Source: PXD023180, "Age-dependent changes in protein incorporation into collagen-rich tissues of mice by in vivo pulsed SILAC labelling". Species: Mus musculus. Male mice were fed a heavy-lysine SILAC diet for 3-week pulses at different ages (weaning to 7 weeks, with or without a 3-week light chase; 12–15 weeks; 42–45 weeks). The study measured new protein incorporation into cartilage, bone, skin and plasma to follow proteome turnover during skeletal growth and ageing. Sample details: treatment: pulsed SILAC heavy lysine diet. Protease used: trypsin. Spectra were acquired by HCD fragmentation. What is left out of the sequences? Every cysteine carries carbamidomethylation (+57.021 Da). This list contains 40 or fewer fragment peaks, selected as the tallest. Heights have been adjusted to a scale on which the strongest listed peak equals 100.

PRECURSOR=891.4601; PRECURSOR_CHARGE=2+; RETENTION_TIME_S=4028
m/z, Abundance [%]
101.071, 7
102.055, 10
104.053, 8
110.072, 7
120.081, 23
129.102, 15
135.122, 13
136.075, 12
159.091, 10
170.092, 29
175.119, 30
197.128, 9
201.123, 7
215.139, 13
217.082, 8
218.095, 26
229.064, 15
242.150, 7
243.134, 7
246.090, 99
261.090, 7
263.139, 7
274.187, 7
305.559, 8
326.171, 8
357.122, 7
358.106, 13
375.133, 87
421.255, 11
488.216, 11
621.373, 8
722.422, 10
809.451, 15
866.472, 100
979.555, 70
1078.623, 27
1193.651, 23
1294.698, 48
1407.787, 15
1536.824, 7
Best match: NMEITDVLGSTSLFVR, firm
Calculated monoisotopic mass: 1780.9029 Da | Precursor mass error: +1.5 ppm | Bonds covered: 13 of 15 | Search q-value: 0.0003 | Protein match: Titin (Ttn, A2ASS6) | Protein positions: 29793-29808 | Precursor neutral mass: 1780.906 Da | Termini: one end was not made by the enzyme | Order not fixed by the main ion series: N1-M2, S12-L13
Explained peaks:
- y1, 175.119
- y2, 274.187
- y3, 421.255
- y5, 621.373
- y6, 722.422
- y7, 809.451
- y8, 866.472
- y9, 979.555
- y10, 1078.623
- y11, 1193.651
- y12, 1294.698
- y13, 1407.787
- y14, 1536.824
- b2, 246.090
- b3, 375.133
- b4, 488.216
- b2-NH3, 229.064
- b3-H2O, 357.122
- b3-NH3, 358.106
- a2, 218.095
- int(IT-H2O), 197.128
- int(SL), 201.123
- int(IT), 215.139
- int(TD), 217.082
- int(EI), 243.134
- int(ME), 261.090
- immonium E, 102.055
- immonium M, 104.053
- immonium F, 120.081